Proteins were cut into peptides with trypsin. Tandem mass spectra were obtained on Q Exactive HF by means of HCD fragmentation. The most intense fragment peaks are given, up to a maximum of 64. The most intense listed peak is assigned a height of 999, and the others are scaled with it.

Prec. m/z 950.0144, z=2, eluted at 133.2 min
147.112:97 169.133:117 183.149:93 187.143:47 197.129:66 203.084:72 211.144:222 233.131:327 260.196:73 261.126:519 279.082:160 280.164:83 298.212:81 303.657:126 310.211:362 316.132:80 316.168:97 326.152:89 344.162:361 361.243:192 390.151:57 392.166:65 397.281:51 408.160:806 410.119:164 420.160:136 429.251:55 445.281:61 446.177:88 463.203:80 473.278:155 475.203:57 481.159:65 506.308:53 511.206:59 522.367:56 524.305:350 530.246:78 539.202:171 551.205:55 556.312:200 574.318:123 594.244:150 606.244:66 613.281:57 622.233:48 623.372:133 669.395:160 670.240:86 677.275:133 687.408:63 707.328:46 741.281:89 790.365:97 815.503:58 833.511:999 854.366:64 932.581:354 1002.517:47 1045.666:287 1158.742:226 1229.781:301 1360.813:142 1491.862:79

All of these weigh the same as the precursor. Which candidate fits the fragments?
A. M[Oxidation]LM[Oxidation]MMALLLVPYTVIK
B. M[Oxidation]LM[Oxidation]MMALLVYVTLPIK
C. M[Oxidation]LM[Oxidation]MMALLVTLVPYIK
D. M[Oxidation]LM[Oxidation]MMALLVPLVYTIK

M[Oxidation]LM[Oxidation]MMALLVPLVYTIK (D). b and y ions that find a matching peak: 15 for A, 15 for B, 15 for C and 18 for D.

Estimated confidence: near certain, 99%
Peak assignments: 147.112 = y1, 183.149 = internal-PL-CO, 197.129 = b2-CH4SO, 203.084 = internal-MA, 211.144 = internal-PL, 233.131 = a2, 260.196 = y2, 261.126 = b2, 279.082 = internal-M[Oxidation]M, 298.212 = internal-ALL, 310.211 = internal-LVP, 316.168 = internal-MAL, 344.162 = b3-CH4SO, 361.243 = y3, 390.151 = b3-H2O, 392.166 = internal-LM[Oxidation]M, 397.281 = internal-ALLV, 408.160 = b3, 410.119 = internal-M[Oxidation]MM, 429.251 = internal-MALL, 475.203 = b4-CH4SO, 481.159 = internal-M[Oxidation]MMA, 511.206 = a4, 524.305 = y4, 539.202 = b4, 574.318 = internal-PLVYT, 606.244 = b5-CH4SO, 623.372 = y5, 670.240 = b5, 677.275 = b6-CH4SO, 687.408 = internal-PLVYTI, 741.281 = b6, 790.365 = b7-CH4SO, 815.503 = y7-H2O, 833.511 = y7, 854.366 = b7, 932.581 = y8, 1002.517 = b9-CH4SO, 1045.666 = y9, 1158.742 = y10, 1229.781 = y11, 1360.813 = y12, 1491.862 = y13